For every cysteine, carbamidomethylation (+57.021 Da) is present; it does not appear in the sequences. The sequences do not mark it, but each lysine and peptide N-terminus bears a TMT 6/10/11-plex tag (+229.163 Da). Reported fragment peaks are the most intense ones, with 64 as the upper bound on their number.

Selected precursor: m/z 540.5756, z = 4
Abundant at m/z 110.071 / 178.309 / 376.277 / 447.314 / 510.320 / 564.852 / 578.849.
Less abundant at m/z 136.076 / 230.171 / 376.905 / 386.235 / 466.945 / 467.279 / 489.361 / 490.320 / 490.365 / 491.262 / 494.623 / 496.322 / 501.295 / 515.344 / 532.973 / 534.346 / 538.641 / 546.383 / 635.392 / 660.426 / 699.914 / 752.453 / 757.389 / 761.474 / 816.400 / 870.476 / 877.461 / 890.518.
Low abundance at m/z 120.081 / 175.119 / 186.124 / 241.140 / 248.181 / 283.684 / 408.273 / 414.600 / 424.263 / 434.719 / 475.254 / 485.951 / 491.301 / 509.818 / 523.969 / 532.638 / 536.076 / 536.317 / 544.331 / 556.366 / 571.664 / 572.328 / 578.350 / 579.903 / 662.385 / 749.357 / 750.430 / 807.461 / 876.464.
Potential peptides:
1. KVEGFHIETNVAK: very high
Modified residues: only the fixed ones; Monoisotopic mass: 2158.2719 Da; Precursor mass error: +0.7 ppm; Intensity explained: 60%; Backbone bonds with an ion: 9 of 12; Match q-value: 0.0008; Residues the ladder does not order: K1-E3, G4-F5
Marked peaks:
m/z 110.071: imm(H)
m/z 120.081: imm(F)
m/z 230.171: cleaved tag
m/z 376.277: y1
m/z 386.235: b6^3
m/z 408.273: b3^2
m/z 447.314: y2
m/z 466.945: b8^3
m/z 467.279: b8^3 isotope
m/z 510.320: b5^2
m/z 536.076: precursor-H2O^4
m/z 536.317: precursor-NH3^4
m/z 538.641: b10^3
m/z 546.383: y3
m/z 571.664: b11^3
m/z 578.849: b6^2
m/z 635.392: b7^2
m/z 660.426: y4
m/z 699.914: b8^2
m/z 750.430: b9^2
m/z 761.474: y5
m/z 807.461: b10^2
m/z 890.518: y6

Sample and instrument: Sample source (organism): Arabidopsis thaliana. Sample details: strain: Col-4; material: seedlings; genotype: wild type; medium: half-strength Murashige and Skoog, 1% sucrose, agar; fraction: 5. Proteins were proteolysed with trypsin. The measurements used Orbitrap Fusion Lumos as the mass spectrometer and HCD for fragmentation.